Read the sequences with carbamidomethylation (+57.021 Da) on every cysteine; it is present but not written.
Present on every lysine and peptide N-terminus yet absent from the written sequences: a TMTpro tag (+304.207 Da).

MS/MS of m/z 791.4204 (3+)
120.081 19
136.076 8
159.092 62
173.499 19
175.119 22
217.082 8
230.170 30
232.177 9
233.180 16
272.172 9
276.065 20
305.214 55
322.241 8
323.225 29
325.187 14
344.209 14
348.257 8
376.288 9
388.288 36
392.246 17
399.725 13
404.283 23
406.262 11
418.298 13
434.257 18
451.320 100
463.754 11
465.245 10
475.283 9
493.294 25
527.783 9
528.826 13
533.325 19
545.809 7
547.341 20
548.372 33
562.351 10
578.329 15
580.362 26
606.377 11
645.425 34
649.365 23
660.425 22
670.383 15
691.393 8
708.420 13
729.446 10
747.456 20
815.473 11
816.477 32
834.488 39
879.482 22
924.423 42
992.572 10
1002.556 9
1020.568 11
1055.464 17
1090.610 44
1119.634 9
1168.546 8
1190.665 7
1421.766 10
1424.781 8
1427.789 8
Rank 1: ELLSSWVQSNSEQEK
P(correct): 99%
Modified residues: only the fixed ones; Explained intensity: 39%; Bonds covered: 10 of 14; Taxon: Rattus norvegicus; Measured neutral mass: 2371.239 Da; Residues the ladder does not order: Q8-E12
Peaks accounted for: 451.320 y1, 159.092 immonium W, 305.214 whole tag, 834.488 b5, 816.477 b5-H2O, 580.362 y2, 660.425 b3, 547.341 b2, 747.456 b4, 434.257 b1, 708.420 y3, 1020.568 b6, 406.262 a1, 562.351 y2-H2O, 729.446 b4-H2O, 992.572 a6, 1119.634 b7, 1002.556 b6-H2O, 691.393 y3-NH3

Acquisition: This sample is of Rattus norvegicus origin. The sample: material: whole brain. Enzyme: trypsin. Fragmentation: HCD; instrument: Orbitrap Fusion.